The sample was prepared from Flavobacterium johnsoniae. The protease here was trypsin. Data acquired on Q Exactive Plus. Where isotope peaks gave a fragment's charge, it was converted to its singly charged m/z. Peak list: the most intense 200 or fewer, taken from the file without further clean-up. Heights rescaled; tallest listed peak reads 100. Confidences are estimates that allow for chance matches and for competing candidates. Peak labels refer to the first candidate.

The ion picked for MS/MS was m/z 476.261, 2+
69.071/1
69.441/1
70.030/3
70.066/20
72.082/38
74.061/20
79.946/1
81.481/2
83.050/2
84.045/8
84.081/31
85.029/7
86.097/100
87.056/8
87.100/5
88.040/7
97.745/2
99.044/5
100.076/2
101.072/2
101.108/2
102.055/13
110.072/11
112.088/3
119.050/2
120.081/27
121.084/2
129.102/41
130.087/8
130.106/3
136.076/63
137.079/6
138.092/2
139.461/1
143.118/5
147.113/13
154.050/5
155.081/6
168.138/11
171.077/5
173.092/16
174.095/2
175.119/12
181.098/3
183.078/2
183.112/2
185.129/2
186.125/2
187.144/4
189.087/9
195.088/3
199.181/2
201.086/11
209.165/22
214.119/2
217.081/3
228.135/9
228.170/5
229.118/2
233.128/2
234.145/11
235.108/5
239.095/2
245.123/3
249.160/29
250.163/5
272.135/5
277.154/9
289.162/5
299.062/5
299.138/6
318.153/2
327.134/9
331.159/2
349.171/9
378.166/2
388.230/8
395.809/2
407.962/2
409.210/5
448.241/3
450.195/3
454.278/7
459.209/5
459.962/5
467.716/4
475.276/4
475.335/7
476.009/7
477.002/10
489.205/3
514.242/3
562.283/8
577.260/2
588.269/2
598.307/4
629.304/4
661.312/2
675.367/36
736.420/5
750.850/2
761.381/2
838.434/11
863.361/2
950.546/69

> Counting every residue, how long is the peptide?
A total of 8 residues.

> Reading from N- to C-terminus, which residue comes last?
Lysine (K)

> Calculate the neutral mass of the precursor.
Applying (m/z − 1.00728) × 2 yields 950.507 Da.

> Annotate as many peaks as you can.
147.113 -> y1 +K, 234.145 -> y2 +S, 349.171 -> y3 +N(+0.98), 448.241 -> y4 +V, 562.283 -> y5 +N, 675.367 -> y6 +L, 838.434 -> y7 +Y, 277.154 -> b2 +LY, 129.102 -> y1-H2O, 130.087 -> y1-NH3, 331.159 -> y3-H2O, 249.160 -> a2, 72.082 -> immonium V, 84.081 -> immonium K-NH3, 86.097 -> immonium L/I, 87.056 -> immonium N, 101.108 -> immonium K, 136.076 -> immonium Y, 87.100 -> immonium L/I isotope, 130.106 -> y1-H2O isotope, 137.079 -> immonium Y isotope, 250.163 -> a2 isotope

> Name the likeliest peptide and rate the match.
#1 LYLNVN(+0.98)SK [0.98]